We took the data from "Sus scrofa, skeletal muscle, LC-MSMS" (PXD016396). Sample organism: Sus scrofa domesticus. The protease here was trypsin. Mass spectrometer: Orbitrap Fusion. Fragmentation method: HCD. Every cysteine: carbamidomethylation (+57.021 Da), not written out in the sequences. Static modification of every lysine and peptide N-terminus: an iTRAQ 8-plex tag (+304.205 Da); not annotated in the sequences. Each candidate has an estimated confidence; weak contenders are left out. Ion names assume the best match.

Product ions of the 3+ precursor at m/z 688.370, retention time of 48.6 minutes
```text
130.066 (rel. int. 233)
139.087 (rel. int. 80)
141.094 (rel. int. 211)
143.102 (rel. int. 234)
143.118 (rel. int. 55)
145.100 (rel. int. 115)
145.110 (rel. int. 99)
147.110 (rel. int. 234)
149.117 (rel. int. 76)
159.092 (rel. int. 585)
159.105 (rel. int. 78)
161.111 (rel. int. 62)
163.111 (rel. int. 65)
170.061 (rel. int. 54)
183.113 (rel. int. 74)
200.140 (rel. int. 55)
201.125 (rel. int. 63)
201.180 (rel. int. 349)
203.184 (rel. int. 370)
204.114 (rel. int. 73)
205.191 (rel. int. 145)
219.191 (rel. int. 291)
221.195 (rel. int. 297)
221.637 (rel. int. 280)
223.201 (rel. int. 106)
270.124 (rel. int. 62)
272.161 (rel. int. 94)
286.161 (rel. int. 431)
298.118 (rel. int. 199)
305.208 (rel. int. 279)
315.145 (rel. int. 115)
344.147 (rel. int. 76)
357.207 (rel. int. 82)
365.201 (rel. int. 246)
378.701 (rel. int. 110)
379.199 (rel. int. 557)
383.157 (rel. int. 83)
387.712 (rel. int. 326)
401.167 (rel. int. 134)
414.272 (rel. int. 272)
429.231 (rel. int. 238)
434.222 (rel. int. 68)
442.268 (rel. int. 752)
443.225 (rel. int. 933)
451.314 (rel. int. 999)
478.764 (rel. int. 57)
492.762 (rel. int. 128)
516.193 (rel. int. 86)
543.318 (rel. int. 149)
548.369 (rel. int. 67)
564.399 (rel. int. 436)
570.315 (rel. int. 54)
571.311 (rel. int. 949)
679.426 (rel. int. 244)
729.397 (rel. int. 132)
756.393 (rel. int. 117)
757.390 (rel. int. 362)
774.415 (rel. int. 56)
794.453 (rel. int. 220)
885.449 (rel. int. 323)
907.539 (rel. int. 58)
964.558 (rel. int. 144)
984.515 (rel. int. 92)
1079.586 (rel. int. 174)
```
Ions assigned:
m/z 159.092: immonium W
m/z 221.637: b1^2
m/z 286.161: b2^2
m/z 315.145: internal WQ
m/z 379.199: b3^2
m/z 401.167: internal N(+0.98)GLD
m/z 414.272: a1
m/z 434.222: b4-H2O^2
m/z 442.268: b1
m/z 443.225: b4^2
m/z 451.314: y1
m/z 492.762: b5^2
m/z 543.318: a2
m/z 564.399: y2
m/z 571.311: b2
m/z 679.426: y3
m/z 729.397: a3
m/z 757.390: b3
m/z 794.453: y4
m/z 885.449: b4
m/z 907.539: y5
m/z 964.558: y6
m/z 984.515: b5
m/z 1079.586: y7
Possible sequences:
- HEWQVN(+0.98)GLDDIK (99%)
Calculated monoisotopic mass: 2062.0945 Da | Bond coverage: 11 of 11 | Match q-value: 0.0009 | Protein: Cofilin-2 (CFL2, Q5G6V9) | Location: 133-144 | Taxon: Sus scrofa | Stretches of unproven order: none